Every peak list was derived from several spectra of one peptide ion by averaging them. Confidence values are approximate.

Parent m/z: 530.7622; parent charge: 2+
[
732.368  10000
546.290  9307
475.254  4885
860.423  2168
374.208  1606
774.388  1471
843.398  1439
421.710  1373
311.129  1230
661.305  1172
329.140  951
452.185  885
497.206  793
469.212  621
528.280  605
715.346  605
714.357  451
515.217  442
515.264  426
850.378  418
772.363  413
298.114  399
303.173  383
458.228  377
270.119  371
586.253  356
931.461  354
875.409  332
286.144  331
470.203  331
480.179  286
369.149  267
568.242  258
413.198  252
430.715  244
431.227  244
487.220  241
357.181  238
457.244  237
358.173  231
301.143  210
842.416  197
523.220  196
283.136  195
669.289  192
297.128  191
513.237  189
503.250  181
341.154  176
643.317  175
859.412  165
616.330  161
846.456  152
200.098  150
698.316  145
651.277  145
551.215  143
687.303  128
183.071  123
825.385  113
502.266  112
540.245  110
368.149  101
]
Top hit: EAQWATAQR
Match confidence: 0.99
Lower-ranked matches: none found
PTMs: none
Elemental formula: C45H69N15O15
Bond coverage: 7 of 8
Stretches of unproven order: Q8-R9
Fragment annotation:
732.37  y6
546.29  y5
475.25  y4
860.42  y7
374.21  y3
843.40  y7-NH3
421.71  y7-H2O^2
311.13  b3-H2O
329.14  b3
497.21  b4-H2O
528.28  y5-H2O
715.35  y6-NH3
714.36  y6-H2O
515.22  b4
303.17  y2
458.23  y4-NH3
586.25  b5
931.46  y8
286.14  y2-NH3
568.24  b5-H2O
430.72  y7^2
487.22  a4
357.18  y3-NH3
457.24  y4-H2O
358.17  y6-NH3^2
301.14  a3
842.42  y7-H2O
669.29  b6-H2O
200.10  internal AQ
687.30  b6
183.07  b2-H2O

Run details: The sample was taken from Zea mays. Note that fragmentation was by CID.